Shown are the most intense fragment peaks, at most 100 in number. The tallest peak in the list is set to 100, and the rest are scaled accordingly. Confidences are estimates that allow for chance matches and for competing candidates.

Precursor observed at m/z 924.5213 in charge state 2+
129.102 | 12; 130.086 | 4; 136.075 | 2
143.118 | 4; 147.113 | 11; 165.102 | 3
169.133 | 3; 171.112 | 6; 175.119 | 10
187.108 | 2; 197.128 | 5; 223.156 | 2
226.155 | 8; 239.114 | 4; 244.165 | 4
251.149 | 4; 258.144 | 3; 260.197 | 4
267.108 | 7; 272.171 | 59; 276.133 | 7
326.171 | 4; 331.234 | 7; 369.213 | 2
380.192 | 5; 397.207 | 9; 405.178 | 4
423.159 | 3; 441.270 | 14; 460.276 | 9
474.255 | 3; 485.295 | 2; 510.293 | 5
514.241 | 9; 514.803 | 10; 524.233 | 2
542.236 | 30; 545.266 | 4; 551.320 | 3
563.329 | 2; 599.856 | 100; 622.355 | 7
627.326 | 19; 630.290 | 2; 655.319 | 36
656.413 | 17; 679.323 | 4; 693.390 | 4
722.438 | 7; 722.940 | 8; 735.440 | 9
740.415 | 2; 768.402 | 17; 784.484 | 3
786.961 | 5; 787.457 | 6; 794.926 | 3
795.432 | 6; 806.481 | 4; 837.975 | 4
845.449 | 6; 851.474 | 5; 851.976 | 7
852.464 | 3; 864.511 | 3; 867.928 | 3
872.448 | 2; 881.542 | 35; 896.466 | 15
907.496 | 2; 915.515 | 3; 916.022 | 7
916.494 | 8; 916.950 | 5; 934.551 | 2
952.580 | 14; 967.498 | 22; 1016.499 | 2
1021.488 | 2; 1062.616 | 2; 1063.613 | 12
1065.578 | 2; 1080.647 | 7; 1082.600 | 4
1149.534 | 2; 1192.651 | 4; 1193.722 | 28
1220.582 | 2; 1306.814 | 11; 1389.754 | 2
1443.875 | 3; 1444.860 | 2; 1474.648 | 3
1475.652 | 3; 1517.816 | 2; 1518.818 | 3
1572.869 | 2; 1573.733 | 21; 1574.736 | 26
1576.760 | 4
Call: FQEHIIQAPKPVEAIK (almost certain, 99%)
Modified residues: none
Calculated mass: 1847.0305 Da
Intensity explained: 51%
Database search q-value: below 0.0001
Peak identities:
- y1-H2O, 129.102
- y1-NH3, 130.086
- y1, 147.113
- y2, 260.197
- b2, 276.133
- int(PVE), 326.171
- y3, 331.234
- int(EHI), 380.192
- int(PVEA), 397.207
- b3, 405.178
- y8++, 441.270
- y4, 460.276
- int(PVEAI), 510.293
- a4, 514.241
- b4-H2O, 524.233
- b4, 542.236
- int(PKPVE), 551.320
- int(PKPVEA), 622.355
- a5, 627.326
- b5, 655.319
- y13++, 722.438
- y13++ isotope, 722.940
- b6, 768.402
- y7, 784.484
- y14++, 786.961
- y14++ isotope, 787.457
- b14++, 794.926
- b15++, 851.474
- b15++ isotope, 851.976
- y8-NH3, 864.511
- y8, 881.542
- b7, 896.466
- prec-H2O++, 915.515
- prec-NH3++, 916.022
- y9, 952.580
- b8, 967.498
- y10-H2O, 1062.616
- y10-NH3, 1063.613
- y10, 1080.647
- b10, 1192.651
- y11, 1193.722
- y12, 1306.814
- y13, 1443.875
- b13, 1517.816
- b13 isotope, 1518.818

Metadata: Species listed for the study: Homo sapiens and Mus musculus. Protease: trypsin. What were the spectra measured on? Q Exactive.